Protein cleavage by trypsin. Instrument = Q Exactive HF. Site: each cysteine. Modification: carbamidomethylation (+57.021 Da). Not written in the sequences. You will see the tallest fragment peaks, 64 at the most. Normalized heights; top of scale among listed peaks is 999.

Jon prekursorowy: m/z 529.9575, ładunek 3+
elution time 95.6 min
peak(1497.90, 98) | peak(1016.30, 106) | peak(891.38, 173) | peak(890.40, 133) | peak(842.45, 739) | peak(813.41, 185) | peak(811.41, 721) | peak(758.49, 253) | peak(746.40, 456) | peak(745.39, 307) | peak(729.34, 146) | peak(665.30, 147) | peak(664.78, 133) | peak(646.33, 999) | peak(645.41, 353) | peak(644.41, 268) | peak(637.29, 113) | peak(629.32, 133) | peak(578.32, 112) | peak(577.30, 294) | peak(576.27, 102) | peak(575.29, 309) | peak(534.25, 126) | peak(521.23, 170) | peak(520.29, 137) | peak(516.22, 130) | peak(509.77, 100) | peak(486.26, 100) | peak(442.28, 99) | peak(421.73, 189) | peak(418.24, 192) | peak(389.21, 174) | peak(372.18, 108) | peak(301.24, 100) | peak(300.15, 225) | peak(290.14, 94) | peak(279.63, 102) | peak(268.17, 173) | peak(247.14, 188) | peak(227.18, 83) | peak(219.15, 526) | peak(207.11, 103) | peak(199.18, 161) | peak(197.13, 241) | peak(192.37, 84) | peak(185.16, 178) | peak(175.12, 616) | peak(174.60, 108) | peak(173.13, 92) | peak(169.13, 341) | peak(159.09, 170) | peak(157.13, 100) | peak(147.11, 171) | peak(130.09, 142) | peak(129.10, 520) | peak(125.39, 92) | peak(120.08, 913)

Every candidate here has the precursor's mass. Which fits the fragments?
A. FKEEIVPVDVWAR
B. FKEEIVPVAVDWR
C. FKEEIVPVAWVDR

Choice C, FKEEIVPVAWVDR. Matched b and y ions by option: 7 for A, 8 for B and 10 for C.

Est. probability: 0.99
Peak annotations: 120.08 (imm. F) | 159.09 (imm. W) | 175.12 (y1) | 268.17 (internal PVA) | 279.63 (y4-NH3²⁺) | 290.14 (y2) | 389.21 (y3) | 421.73 (y7²⁺) | 534.25 (b4) | 575.29 (y4) | 629.32 (b5-H2O) | 646.33 (y5) | 745.39 (y6) | 746.40 (b6) | 842.45 (y7)